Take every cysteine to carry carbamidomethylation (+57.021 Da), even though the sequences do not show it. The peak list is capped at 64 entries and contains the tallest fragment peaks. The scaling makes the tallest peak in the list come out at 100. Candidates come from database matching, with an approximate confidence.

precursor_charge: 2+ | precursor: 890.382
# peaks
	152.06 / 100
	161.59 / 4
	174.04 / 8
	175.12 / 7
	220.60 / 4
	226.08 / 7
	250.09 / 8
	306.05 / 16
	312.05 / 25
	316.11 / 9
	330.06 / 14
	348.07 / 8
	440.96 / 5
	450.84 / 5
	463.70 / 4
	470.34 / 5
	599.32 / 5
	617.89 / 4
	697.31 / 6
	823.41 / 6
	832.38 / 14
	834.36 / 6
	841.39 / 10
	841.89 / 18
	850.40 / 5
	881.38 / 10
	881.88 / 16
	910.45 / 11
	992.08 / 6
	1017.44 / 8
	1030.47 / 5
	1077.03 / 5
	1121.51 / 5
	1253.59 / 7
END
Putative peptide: EADIDDLSSHS[+79.9663]QNLR
ID confidence: 0.98
Modified residues: phosphorylation on S11
Elemental formula: C68H111N22O32P
Intensity explained: 31%
Observed mass: 1778.749 Da
Peak labels:
175.12	y1 +R
697.31	y5
834.36	y6 +H
1121.51	y9 +LSS
316.11	b3 +EAD
599.32	y5-H3PO4
823.41	y7-H3PO4
910.45	y8-H3PO4
1253.59	y11-H3PO4
841.39	parent-H3PO4++
881.38	parent-H2O++
841.89	parent-H3PO4++ isotope
881.88	parent-H2O++ isotope

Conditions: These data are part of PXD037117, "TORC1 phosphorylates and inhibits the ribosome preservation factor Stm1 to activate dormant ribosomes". Species in the dataset: Saccharomyces cerevisiae and Homo sapiens. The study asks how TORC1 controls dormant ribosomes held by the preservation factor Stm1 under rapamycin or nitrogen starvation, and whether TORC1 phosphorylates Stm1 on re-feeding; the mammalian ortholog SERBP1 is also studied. Conditions of this sample: extract: phosphopeptides (Fe(III)-IMAC enrichment). Spectra from Orbitrap Fusion Lumos.